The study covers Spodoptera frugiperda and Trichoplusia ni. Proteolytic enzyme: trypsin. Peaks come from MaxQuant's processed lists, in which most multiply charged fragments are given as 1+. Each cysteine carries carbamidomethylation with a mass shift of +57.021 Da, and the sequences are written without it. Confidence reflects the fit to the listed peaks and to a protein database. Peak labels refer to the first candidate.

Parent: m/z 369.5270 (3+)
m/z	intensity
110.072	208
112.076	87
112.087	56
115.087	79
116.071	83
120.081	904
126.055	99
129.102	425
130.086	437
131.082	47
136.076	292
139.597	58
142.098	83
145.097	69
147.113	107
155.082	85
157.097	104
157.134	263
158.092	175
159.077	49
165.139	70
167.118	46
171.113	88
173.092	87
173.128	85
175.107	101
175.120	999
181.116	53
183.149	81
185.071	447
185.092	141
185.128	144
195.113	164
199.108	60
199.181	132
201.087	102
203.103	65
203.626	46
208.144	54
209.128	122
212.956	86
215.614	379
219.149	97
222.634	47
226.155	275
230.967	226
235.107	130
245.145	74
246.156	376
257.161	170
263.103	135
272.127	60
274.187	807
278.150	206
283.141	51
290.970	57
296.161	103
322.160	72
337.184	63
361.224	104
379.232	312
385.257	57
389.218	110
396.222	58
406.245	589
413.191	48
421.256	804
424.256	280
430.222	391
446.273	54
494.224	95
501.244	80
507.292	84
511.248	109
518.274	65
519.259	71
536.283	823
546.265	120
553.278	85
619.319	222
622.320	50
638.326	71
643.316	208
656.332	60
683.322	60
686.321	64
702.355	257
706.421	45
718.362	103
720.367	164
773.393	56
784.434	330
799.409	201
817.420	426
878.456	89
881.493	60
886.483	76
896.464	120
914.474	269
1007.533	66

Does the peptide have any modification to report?
Yes, this peptide carries oxidation on M5.

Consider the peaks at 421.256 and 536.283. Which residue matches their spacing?
The gap comes to 115.027. The residue that fits is aspartate (D), residue mass 115.027.

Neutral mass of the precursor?
That works out to 1105.559 Da: (m/z − 1.00728) × 3.

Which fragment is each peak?
y1+ +R (175.120), y2+ +V (274.187), y3+ +F (421.256), y4+ +D (536.283), y5+ +M(ox) (683.322), b2+ +KP (226.155), b4+ +PT (424.256), b6+ +M(ox)D (686.321), y1-NH3+ (158.092), y2-NH3+ (257.161), y4-H2O+ (518.274), y4-NH3+ (519.259), y5-CH4SO+ (619.319), y6-CH4SO+ (720.367), y7-CH4SO+ (817.420), y8-CH4SO+ (914.474), b2-H2O+ (208.144), b2-NH3+ (209.128), b4-H2O+ (406.245), b4-H2O++ (203.626), b5-CH4SO+ (507.292), b5-H2O+ (553.278), b6-CH4SO+ (622.320), int(PPT-H2O) (278.150), int(PPT) (296.161), immonium R-NH3 (112.087), immonium F (120.081)

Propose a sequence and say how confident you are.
{"KPPTM(ox)DFVR": "very high, 99%"}

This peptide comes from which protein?
RNA polymerase-associated protein Rtf1 (LOC118276761, A0A9R0DFX7, Spodoptera frugiperda), residues 520 to 528; it is shared, with other genes numbering 2.

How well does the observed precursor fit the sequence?
Error +0.1 ppm vs. calculated m/z 369.5269.